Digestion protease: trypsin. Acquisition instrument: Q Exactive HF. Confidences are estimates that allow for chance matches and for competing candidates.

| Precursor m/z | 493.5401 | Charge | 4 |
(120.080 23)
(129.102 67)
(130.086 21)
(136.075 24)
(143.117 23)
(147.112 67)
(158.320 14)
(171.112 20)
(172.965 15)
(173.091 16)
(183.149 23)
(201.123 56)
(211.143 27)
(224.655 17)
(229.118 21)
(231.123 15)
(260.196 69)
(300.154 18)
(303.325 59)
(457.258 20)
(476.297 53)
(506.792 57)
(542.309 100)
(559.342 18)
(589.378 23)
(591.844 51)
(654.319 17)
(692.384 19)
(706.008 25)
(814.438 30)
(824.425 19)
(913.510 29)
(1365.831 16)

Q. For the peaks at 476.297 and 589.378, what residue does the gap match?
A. The gap equals 113.081 and corresponds to leucine or isoleucine (L/I), which has a residue mass of 113.084.

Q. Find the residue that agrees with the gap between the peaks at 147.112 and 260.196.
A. Measured gap 113.084 versus residue mass 113.084: a match to leucine or isoleucine (L/I).

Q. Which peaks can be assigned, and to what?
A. 542.309: y10++; 260.196: y2+; 147.112: y1+; 129.102: y1-H2O+; 506.792: y9++; 201.123: EV-CO internal; 476.297: b4+; 591.844: y11++; 814.438: y7+; 913.510: y8+; 211.143: PL internal; 143.117: VA-CO internal; 589.378: b5+; 183.149: PL-CO internal; 229.118: EV internal; 130.086: y1-NH3+; 171.112: VA internal; 457.258: y8++; 300.154: AEV internal

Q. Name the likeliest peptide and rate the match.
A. {"KHPLIAEVAVVGRPDEIK": "secure, 99%"}